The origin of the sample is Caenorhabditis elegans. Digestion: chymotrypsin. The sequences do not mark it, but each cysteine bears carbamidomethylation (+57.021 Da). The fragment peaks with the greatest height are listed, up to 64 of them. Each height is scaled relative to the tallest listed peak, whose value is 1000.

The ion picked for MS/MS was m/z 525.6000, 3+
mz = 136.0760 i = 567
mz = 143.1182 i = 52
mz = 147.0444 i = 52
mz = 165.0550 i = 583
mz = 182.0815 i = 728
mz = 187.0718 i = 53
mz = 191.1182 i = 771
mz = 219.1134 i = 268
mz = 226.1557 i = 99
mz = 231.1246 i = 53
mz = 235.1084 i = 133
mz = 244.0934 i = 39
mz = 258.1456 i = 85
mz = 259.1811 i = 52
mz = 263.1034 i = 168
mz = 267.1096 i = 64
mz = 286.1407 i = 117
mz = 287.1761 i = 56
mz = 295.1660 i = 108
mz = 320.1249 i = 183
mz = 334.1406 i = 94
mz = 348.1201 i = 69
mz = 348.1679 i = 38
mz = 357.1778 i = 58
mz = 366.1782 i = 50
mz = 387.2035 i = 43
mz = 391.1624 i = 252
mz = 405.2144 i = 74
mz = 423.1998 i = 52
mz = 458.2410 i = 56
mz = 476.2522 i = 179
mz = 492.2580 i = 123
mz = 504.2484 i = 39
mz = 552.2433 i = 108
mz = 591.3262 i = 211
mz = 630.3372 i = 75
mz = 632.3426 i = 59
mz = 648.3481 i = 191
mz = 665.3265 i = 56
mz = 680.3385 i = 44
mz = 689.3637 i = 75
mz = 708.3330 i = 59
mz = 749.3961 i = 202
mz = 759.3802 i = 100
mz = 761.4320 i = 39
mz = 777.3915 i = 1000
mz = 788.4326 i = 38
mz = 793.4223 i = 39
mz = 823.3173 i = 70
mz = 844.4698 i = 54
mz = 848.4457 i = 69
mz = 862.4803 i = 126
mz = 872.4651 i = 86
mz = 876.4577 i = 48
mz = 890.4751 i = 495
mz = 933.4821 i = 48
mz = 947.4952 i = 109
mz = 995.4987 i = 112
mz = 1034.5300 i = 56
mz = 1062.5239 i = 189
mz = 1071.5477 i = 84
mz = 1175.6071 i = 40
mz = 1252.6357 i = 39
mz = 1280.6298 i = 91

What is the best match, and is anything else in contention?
{"AFDGIPKHEVGELY": "99%"}

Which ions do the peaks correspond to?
{"136.08": "Y immonium", "182.08": "y1", "191.12": "a2", "219.11": "b2", "286.14": "DGI internal", "295.17": "y2", "320.12": "FDG internal", "334.14": "b3", "348.17": "HEV-H2O internal", "366.18": "HEV internal", "391.16": "b4", "423.20": "HEVG internal", "476.25": "a5", "492.26": "PKHE internal", "504.25": "b5", "591.33": "PKHEV internal", "648.35": "PKHEVG internal", "848.45": "b8-H2O", "995.50": "b9", "1071.55": "y9", "1252.64": "a12", "1280.63": "b12"}

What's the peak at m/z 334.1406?
Peak m/z 334.1406 -> b3: the first 3 residues (AFD), charge 1+.

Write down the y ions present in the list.
y1, y2 and y9.

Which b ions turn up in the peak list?
b2, b3, b4, b5, b9 and b12.

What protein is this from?
NADH dehydrogenase [ubiquinone] 1 alpha subcomplex subunit 10, mitochondrial (nuo-4, Q21233), residues 337 to 350.